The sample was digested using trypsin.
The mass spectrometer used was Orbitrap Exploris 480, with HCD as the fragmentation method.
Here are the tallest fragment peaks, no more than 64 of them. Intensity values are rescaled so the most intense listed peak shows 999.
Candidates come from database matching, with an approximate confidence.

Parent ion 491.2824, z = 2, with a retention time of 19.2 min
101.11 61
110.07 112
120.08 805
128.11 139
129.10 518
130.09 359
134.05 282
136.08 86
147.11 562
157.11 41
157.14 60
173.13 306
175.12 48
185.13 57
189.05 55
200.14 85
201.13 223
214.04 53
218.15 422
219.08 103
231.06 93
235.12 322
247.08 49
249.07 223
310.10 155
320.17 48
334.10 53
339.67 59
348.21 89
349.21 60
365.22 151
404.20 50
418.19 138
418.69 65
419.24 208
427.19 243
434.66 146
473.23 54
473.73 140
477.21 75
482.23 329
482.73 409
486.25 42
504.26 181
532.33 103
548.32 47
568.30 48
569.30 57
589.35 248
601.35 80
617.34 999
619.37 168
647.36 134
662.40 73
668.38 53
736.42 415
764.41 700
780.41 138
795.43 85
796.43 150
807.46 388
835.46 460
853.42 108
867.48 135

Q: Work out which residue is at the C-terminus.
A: Lysine, written K.

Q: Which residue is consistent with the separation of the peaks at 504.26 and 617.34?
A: The residue mass of leucine or isoleucine (L/I) is 113.08, which matches the gap of 113.08.

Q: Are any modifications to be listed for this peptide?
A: Nope.

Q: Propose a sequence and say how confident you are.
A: RYPSLFAK
Conf.: 99%

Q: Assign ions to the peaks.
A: 101.11 [Imm-K]; 120.08 [Imm-F]; 129.10 [y1-H2O]; 130.09 [y1-NH3]; 136.08 [Imm-Y]; 147.11 [y1]; 200.14 [y2-H2O]; 201.13 [y2-NH3]; 218.15 [y2]; 320.17 [b2]; 365.22 [y3]; 486.25 [b4-H2O]; 504.26 [b4]; 589.35 [a5]; 617.34 [b5]; 662.40 [y6]; 736.42 [a6]; 764.41 [b6]; 807.46 [a7]; 835.46 [b7]

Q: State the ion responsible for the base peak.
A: The peak at m/z 617.34 is the ion b5, which here means the first 5 residues (RYPSL), charge 1+.

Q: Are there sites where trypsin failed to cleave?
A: 1, on the C-terminal side of R1.

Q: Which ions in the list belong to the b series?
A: b2, b4, b5, b6 and b7.

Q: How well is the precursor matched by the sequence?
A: Calculation gives m/z 491.2795, hence an error of +6.0 ppm.